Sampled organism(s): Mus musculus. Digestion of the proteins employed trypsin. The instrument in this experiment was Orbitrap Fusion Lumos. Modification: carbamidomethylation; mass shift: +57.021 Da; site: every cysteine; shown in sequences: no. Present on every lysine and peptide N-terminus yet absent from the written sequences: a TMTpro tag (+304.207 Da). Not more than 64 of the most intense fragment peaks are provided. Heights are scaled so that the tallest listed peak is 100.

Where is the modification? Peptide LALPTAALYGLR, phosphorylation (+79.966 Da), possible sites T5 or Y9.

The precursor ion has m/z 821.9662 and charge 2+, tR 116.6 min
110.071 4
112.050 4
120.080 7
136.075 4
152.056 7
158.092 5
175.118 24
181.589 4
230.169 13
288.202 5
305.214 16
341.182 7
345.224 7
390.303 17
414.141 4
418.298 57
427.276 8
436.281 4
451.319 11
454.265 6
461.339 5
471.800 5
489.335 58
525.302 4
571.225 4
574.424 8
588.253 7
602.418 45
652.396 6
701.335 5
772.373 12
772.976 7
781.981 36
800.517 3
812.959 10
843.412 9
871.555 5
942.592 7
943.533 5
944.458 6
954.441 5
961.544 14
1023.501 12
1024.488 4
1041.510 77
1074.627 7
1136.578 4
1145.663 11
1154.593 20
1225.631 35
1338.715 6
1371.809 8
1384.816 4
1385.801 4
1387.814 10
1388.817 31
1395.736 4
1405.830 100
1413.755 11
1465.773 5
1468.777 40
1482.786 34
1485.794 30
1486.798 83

Site: Y9. Peptide: LALPTAALY[Phospho]GLR. On the basis of y6 at 772.373, y7 at 843.412 and b7 at 942.592, the site that fits is Y9, not T5.

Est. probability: 0.99
Marked peaks:
| m/z | ion |
|---|---|
| 1041.510 | y9 |
| 489.335 | b2 |
| 418.298 | b1 |
| 602.418 | b3 |
| 1225.631 | y11 |
| 175.118 | y1 |
| 1154.593 | y10 |
| 390.303 | a1 |
| 305.214 | intact tag |
| 772.373 | y6 |
| 1023.501 | y9-18 |
| 812.959 | precursor-18^2+ |
| 843.412 | y7 |
| 574.424 | a3 |
| 345.224 | y3 |
| 772.976 | precursor-98^2+ |
| 942.592 | b7 |
| 588.253 | y4 |
| 341.182 | internal PTAA |
| 944.458 | y8 |
| 454.265 | internal PTAAL |
| 701.335 | y5 |
| 288.202 | y2 |
| 871.555 | b6 |
| 461.339 | a2 |
| 158.092 | y1-17 |
| 1136.578 | y10-18 |
| 1024.488 | y9-17 |
| 136.075 | Imm-Y |
| 571.225 | y4-17 |
| 414.141 | internal LY[Phospho]G |
| 800.517 | b5 |